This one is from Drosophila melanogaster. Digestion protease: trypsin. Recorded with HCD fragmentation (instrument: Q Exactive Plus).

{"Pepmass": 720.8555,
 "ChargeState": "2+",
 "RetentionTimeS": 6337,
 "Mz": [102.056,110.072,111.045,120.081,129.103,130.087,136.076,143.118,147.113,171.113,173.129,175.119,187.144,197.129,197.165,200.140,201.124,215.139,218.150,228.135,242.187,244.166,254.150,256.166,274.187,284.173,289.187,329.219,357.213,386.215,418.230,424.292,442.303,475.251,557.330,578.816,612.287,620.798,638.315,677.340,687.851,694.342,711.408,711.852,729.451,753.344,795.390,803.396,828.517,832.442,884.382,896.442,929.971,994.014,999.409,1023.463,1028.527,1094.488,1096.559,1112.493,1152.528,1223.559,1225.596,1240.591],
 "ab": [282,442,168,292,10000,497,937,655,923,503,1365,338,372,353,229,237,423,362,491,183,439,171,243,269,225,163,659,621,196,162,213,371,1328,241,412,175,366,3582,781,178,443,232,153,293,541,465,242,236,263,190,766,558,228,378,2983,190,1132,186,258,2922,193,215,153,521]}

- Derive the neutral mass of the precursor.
  First m/z − 1.00728, then × 2: 1439.696 Da.

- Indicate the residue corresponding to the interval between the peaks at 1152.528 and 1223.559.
  The residue mass of alanine (A) is 71.037, which matches the gap of 71.031.

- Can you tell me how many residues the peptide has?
  It contains 13 residues.

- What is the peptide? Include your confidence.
  SLKIDMDGYEAAK (0.99)

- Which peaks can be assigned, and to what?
    129.103 y(1)-H2O
  620.798 y(11)^2
  999.409 y(9)
  1112.493 y(10)
  173.129 a(2)
  442.303 b(4)
  136.076 imm. Y
  147.113 y(1)
  638.315 y(6)
  884.382 y(8)
  289.187 y(3)
  329.219 b(3)
  1240.591 y(11)
  130.087 y(1)-NH3
  218.150 y(2)
  753.344 y(7)
  242.187 internal LK
  201.124 b(2)
  557.330 b(5)
  424.292 b(4)-H2O
  612.287 b(11)^2
  711.852 prec-H2O^2
  102.056 imm. E
  200.140 y(2)-H2O
  803.396 b(7)
  1223.559 b(11)
  418.230 y(4)
  357.213 internal KID
  1152.528 b(10)
  1094.488 y(10)-H2O
  677.340 y(12)^2
Looks chimeric with: ITESLTTSLM(ox)AEK [z=2] - b(2) 215.139, y(6) 694.342, y(7) 795.390, y(8) 896.442, y(10) 1096.559, y(11) 1225.596